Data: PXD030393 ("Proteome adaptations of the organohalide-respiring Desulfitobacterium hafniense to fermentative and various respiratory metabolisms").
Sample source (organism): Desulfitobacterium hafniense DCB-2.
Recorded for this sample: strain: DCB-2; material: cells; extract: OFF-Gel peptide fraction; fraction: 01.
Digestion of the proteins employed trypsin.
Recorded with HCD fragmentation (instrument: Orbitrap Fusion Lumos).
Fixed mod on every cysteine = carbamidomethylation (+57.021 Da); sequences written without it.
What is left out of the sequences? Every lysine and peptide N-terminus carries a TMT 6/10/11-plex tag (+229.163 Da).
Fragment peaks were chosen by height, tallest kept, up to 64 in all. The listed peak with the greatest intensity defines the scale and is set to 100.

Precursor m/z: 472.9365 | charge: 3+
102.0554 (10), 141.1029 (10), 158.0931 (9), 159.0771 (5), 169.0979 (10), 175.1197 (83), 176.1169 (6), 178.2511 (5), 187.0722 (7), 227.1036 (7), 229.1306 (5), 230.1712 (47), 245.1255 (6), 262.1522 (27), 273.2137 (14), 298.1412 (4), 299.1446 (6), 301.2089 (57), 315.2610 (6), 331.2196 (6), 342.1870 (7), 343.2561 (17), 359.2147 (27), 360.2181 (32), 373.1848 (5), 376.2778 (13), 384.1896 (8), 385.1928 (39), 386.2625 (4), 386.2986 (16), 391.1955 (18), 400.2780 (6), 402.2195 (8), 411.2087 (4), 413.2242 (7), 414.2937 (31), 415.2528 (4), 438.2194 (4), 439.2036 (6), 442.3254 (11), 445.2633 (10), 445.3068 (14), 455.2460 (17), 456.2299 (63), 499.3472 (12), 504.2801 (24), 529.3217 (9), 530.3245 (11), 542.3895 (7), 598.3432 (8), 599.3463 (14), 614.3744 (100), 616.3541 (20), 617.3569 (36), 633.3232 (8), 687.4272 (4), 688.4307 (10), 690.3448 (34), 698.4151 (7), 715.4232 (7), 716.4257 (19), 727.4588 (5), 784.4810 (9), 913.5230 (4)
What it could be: {"LVGDIGELESR": 0.99}
Mods: only the fixed ones; Elemental formula: C58[13C]4H106N15[15N]O21; Precursor mass error: +3.8 ppm; Matched intensity: 42%; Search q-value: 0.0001; Neutral mass: 1415.788 Da; Order not shown by the fragments: none
Explained peaks:
102.0554 10 Imm-E
141.1029 10 ?
158.0931 9 y1-17
159.0771 5 ?
169.0979 10 ?
175.1197 83 y1
176.1169 6 ?
178.2511 5 ?
187.0722 7 ?
227.1036 7 ?
229.1306 5 ?
230.1712 47 cleaved tag
245.1255 6 y2-17
262.1522 27 y2
273.2137 14 ?
298.1412 4 ?
299.1446 6 ?
301.2089 57 ?
315.2610 6 a1
331.2196 6 ?
342.1870 7 ?
343.2561 17 b1
359.2147 27 ?
360.2181 32 ?
373.1848 5 y3-18
376.2778 13 ?
384.1896 8 ?
385.1928 39 ?
386.2625 4 ?
386.2986 16 ?
391.1955 18 y3
400.2780 6 ?
402.2195 8 y7^2
411.2087 4 ?
413.2242 7 ?
414.2937 31 ?
415.2528 4 ?
438.2194 4 ?
439.2036 6 ?
442.3254 11 b2
445.2633 10 ?
445.3068 14 ?
455.2460 17 ?
456.2299 63 ?
499.3472 12 b3
504.2801 24 y4
529.3217 9 ?
530.3245 11 ?
542.3895 7 ?
598.3432 8 ?
599.3463 14 ?
614.3744 100 b4
616.3541 20 ?
617.3569 36 ?
633.3232 8 y5
687.4272 4 ?
688.4307 10 ?
690.3448 34 y6
698.4151 7 ?
715.4232 7 ?
716.4257 19 ?
727.4588 5 b5
784.4810 9 b6
913.5230 4 b7